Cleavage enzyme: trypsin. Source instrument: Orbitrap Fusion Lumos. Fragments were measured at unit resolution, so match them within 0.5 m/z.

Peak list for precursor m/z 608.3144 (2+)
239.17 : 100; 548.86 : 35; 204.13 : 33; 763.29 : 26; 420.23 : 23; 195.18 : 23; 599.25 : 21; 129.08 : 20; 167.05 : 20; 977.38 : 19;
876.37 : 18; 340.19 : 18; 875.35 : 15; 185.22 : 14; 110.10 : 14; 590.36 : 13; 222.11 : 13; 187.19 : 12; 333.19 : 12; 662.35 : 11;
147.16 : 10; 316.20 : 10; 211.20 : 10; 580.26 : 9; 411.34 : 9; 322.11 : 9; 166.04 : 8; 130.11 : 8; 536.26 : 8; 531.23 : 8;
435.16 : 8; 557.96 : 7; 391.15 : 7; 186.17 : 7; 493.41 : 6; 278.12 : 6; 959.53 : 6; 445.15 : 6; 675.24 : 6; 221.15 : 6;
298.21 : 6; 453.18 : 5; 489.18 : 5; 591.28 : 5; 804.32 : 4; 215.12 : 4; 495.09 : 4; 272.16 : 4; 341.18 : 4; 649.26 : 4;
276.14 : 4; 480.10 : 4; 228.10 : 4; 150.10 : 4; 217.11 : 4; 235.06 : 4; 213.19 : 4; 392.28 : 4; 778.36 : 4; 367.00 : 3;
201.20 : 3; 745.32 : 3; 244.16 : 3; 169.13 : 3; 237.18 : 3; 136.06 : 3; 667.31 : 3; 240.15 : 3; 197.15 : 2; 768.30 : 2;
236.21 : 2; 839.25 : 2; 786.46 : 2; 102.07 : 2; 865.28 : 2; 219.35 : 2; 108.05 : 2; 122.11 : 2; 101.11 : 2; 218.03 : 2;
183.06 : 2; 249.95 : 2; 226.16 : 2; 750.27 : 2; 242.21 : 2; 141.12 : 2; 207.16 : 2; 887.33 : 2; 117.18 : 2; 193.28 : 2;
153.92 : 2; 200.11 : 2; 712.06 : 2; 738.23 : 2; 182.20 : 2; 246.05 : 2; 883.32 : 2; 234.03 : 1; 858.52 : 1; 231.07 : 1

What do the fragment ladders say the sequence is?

The precursor has m/z 608.3144 and charge 2+, which gives a neutral mass of 1214.614 Da.

y series, C-terminal end first, starting from the mass of water plus a proton (19.018):
y1 147.16: +128.14 = K/Q
y2 204.13: +56.97 = G
y3 333.19: +129.06 = E
y4 420.23: +87.04 = S
y6 662.35: +242.12 = perhaps E + L/I, or K/Q + N (order unknown)
y7 763.29: +100.94 = T
y8 876.37: +113.08 = L/I
y9 977.38: +101.01 = T
Final y -> MH+: 238.24 = perhaps H + T (order unknown)

b ladder, read from the N-terminal end, beginning with a proton (1.007):
b2 239.17: +238.16 = perhaps H + T (order unknown)
b3 340.19: +101.02 = T
b4 453.18: +112.99 = L/I
b6 667.31: +214.13 = perhaps D + V, or L/I + T (order unknown)

b 667.31 plus y 662.35 differs from the neutral mass plus two protons by 113.03 = L/I
b 667.31 plus y 420.23 differs from the neutral mass plus two protons by 129.09 = E

Putting the steps together: <238.16>TLTLESEG(K/Q). This is not a full sequence. L stands for leucine or isoleucine, which have the same mass.

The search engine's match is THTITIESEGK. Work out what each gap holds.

238.16 = TH (calculated 238.107)
Total: 1214.614 Da calculated, 1214.614 Da from the precursor.

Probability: 99%
Fragment assignments: 239.17 b2, 548.86 y10-H2O²⁺, 204.13 y2, 763.29 y7, 420.23 y4, 599.25 parent-H2O²⁺, 129.08 y1-H2O, 977.38 y9, 876.37 y8, 340.19 b3, 110.10 immonium H, 222.11 b2-NH3, 187.19 y2-NH3, 333.19 y3, 662.35 y6, 147.16 y1, 316.20 y3-NH3, 211.20 a2, 322.11 b3-H2O, 536.26 b5-H2O, 531.23 y5-H2O, 435.16 b4-H2O, 959.53 y9-H2O, 221.15 b2-H2O, 453.18 b4, 778.36 b7-H2O, 745.32 y7-H2O, 667.31 b6